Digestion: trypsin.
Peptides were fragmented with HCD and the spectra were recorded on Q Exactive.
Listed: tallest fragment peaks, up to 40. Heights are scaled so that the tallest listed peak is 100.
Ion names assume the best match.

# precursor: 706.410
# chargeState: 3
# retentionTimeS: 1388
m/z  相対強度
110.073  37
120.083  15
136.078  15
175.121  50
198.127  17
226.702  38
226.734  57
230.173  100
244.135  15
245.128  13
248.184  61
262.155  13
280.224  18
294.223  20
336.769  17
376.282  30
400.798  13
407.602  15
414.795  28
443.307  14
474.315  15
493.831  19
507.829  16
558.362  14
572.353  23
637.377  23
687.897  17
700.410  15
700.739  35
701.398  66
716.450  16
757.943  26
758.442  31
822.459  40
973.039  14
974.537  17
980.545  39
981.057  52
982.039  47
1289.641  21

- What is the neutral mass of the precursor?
  In daltons, 2116.208, from (m/z − 1.00728) × 3.

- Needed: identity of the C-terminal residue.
  Arginine [R].

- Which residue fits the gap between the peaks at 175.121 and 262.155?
  The gap comes to 87.034. The residue that fits is serine (S), residue mass 87.032.

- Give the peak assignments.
    175.121 y1+ +R
  262.155 y2+ +S
  474.315 y4+ +IV
  716.450 y6+ +LE
  974.537 y8+ +EE
  1289.641 y11+ +GEE
  294.223 b1++ +(tmt)-K(tmt)
  414.795 b3++ +LQ
  443.307 b4++ +G
  507.829 b5++ +E
  572.353 b6++ +E
  701.398 b8++ +EE
  757.943 b9++ +L
  822.459 b10++ +E
  245.128 y2-NH3+
  700.410 precursor-H2O+++
  700.739 precursor-NH3+++
  230.173 intact tag
  758.442 b9++ iso1

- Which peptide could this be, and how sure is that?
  {"(tmt)-K(tmt)LQGEEEELEIVSR": 0.99}

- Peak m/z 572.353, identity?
  The ion observed at m/z 572.353 is b6++. It represents the first 6 residues (KLQGEE), charge 2+.

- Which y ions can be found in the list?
  y1, y2, y4, y6, y8 and y11.